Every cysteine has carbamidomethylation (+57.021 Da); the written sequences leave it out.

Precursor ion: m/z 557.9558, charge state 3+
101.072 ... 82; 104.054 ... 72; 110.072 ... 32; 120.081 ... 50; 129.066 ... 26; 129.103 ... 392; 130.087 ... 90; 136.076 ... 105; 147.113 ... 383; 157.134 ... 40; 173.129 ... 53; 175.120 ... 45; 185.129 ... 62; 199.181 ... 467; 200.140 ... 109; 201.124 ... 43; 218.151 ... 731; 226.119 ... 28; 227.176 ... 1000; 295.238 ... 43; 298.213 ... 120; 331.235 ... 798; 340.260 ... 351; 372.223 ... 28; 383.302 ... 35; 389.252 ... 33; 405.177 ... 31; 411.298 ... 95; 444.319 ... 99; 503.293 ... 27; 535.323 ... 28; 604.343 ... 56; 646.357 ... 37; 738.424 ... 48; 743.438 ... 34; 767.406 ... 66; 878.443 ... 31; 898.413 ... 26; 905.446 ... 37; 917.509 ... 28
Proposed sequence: KLFEQMQYTNNKK 99%
Mods: none | Chemical formula: C74H118N20O22S | Calculated monoisotopic mass: 1670.8450 Da | Precursor error: +0.3 ppm | Explained intensity: 24% | Cleavages seen: 6 of 12 | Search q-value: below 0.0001 | Taxon: Neurospora crassa | Order not fixed by the main ion series: K1-F3, E4-Q5, M6-Q7, N10-K12
Labelled peaks:
101.07,imm(Q)
104.05,imm(M)
120.08,imm(F)
129.10,y1-H2O
130.09,y1-NH3
136.08,imm(Y)
147.11,y1
389.25,b3
503.29,y4
604.34,y5
646.36,b5
767.41,y6
878.44,y7-NH3

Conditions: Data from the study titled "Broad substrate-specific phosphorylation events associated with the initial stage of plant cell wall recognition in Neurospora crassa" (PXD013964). The specimen is from Neurospora crassa. Recorded for this sample: strain: FGSC 2489; genotype: wild type; medium: Vogel's salts, pre-grown on 2% sucrose; treatment: D-xylose; dose: 2 mM; time: 2 minute. The proteins were cleaved with trypsin. These spectra were measured on Q Exactive.